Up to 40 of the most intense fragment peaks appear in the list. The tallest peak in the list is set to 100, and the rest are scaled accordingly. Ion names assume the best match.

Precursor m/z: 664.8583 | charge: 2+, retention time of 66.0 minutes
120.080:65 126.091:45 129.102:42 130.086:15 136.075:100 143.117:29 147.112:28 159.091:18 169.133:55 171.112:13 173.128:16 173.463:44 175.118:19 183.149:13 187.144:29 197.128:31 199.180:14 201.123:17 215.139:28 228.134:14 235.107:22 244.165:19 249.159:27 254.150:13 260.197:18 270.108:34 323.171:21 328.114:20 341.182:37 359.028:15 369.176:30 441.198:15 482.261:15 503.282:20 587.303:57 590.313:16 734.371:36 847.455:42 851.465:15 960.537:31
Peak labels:
147.112 → y1
260.197 → y2
587.303 → y5
734.371 → y6
847.455 → y7
960.537 → y8
270.108 → b3
369.176 → b4
482.261 → b5
129.102 → y1-H2O
130.086 → y1-NH3
341.182 → a4
254.150 → internal GPV
328.114 → internal PDD
441.198 → internal PDDL
120.080 → Imm-F
Proposed peptide: DGPVIIFPDDLK
ID confidence: likely
Competing matches: DGPVIIFPDDIK - unlikely
Leucine and isoleucine cannot be told apart here.

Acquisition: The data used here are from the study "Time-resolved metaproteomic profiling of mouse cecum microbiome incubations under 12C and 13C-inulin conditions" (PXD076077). Peptides were generated by digestion with trypsin. The instrument in this experiment was Orbitrap Fusion; ions were fragmented by HCD.